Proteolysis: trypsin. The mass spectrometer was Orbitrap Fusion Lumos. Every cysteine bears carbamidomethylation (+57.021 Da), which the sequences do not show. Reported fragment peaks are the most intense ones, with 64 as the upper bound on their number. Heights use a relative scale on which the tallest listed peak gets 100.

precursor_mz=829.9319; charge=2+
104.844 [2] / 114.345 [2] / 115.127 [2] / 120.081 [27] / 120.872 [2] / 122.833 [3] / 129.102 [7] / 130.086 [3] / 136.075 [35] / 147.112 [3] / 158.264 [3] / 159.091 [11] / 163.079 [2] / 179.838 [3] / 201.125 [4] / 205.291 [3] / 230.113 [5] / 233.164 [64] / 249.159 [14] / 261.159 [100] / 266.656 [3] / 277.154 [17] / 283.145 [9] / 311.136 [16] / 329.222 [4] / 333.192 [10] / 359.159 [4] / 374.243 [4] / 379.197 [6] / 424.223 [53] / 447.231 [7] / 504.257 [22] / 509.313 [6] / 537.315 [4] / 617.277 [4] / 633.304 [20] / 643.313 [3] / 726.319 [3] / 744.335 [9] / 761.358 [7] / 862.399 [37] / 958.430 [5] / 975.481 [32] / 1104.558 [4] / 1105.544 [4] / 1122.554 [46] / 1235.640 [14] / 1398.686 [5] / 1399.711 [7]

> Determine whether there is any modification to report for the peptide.
No, none to report.

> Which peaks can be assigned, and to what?
120.081 imm(F) | 129.102 y1-H2O | 130.086 y1-NH3 | 136.075 imm(Y) | 147.112 y1 | 159.091 imm(W) | 230.113 TQ internal | 233.164 a2 | 249.159 YL-CO internal | 261.159 b2 | 277.154 YL internal | 283.145 FY-CO internal | 311.136 FY internal | 333.192 y2 | 374.243 LFL internal | 424.223 b3 | 447.231 y3 | 504.257 y4 | 509.313 a4 | 537.315 b4 | 633.304 y5 | 744.335 y6-NH3 | 761.358 y6 | 862.399 y7 | 975.481 y8 | 1104.558 y9-H2O | 1105.544 y9-NH3 | 1122.554 y9 | 1235.640 y10 | 1398.686 y11

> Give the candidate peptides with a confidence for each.
* IFYLFLTQEGNWK - 99%

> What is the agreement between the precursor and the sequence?
m/z calculated: 829.9325. Resulting error: -0.7 ppm.

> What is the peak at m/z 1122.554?
You are looking at y9 at m/z 1122.554, which corresponds to the last 9 residues (FLTQEGNWK), charge 1+.

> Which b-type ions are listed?
b2, b3 and b4.

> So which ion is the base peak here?
m/z 261.159: b2, the first 2 residues (IF), charge 1+.